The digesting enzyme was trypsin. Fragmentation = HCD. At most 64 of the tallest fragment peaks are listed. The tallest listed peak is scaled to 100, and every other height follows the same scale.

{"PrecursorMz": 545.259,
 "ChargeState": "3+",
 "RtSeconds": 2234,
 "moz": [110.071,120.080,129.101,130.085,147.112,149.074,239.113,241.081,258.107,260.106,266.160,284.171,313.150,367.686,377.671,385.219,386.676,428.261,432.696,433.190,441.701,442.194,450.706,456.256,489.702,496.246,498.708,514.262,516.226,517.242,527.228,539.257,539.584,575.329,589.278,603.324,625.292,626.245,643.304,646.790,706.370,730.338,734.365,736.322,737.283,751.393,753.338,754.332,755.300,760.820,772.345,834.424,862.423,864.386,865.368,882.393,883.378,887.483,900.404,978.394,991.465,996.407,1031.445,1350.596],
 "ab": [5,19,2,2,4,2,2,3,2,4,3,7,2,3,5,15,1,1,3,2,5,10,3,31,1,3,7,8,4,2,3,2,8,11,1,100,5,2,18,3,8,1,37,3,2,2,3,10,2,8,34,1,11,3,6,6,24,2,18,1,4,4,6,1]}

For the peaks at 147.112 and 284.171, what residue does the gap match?
The spacing of 137.059 matches histidine (H), whose residue mass is 137.059.

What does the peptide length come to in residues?
Residue count: 13.

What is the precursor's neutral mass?
1632.755 Da = 3 × (m/z − 1.00728).

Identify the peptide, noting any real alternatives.
RLDAFMQEEETHK (99%)

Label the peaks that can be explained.
- 603.324: b5
- 734.365: b6
- 772.345: y6
- 456.256: b4
- 883.378: y7-NH3
- 120.080: Imm-F
- 643.304: y5
- 900.404: y7
- 385.219: b3
- 575.329: a5
- 862.423: b7
- 442.194: y7-NH3^2
- 754.332: y6-H2O
- 539.584: parent-NH3^3
- 706.370: a6
- 514.262: y4
- 284.171: y2
- 1031.445: y8
- 882.393: y7-H2O
- 110.071: Imm-H
- 441.701: y7-H2O^2
- 377.671: y6-H2O^2
- 260.106: int(MQ)
- 147.112: y1
- 991.465: b8
- 516.226: y8^2
- 266.160: y2-H2O
- 450.706: y7^2
- 367.686: b6^2
- 313.150: y5-H2O^2
- 539.257: parent-H2O^3
- 130.085: y1-NH3
- 239.113: int(TH)
- 129.101: y1-H2O
- 258.107: int(QE)
- 1350.596: b11
- 386.676: y6^2
- 428.261: a4
- 834.424: a7

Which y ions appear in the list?
y1, y2, y4, y5, y6, y7 and y8.

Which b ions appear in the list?
b3, b4, b5, b6, b7, b8 and b11.

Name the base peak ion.
Peak m/z 603.324 -> b5: the first 5 residues (RLDAF), charge 1+.

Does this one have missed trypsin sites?
Missed after R1; count 1.